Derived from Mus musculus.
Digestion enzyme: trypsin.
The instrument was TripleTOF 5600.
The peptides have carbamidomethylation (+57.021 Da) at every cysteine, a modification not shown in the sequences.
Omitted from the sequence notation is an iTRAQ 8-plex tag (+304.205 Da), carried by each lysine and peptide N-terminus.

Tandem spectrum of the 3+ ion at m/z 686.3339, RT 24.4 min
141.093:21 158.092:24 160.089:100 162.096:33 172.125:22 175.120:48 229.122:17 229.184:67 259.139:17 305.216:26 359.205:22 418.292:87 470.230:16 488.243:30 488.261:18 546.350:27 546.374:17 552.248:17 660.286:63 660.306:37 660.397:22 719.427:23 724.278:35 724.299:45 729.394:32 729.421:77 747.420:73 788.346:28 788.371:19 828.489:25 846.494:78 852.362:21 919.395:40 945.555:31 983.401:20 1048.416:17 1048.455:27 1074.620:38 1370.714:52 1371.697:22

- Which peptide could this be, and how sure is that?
  IQGGSVVEMQGDEM[+15.9949]TR
Probability correct: 0.99

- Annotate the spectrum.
  y1-NH3+ 158.092, y1+ 175.120, y2-NH3+ 259.139, y3-CH4SO+ 359.205, b1+ 418.292, y4-CH4SO+ 488.243, b2+ 546.350, y4+ 552.248, b4+ 660.397, y6+ 724.299, b5-H2O+ 729.421, b5+ 747.420, b6-H2O+ 828.489, b6+ 846.494, y7+ 852.362, y8-CH4SO+ 919.395, b7+ 945.555, y8+ 983.401, b8+ 1074.620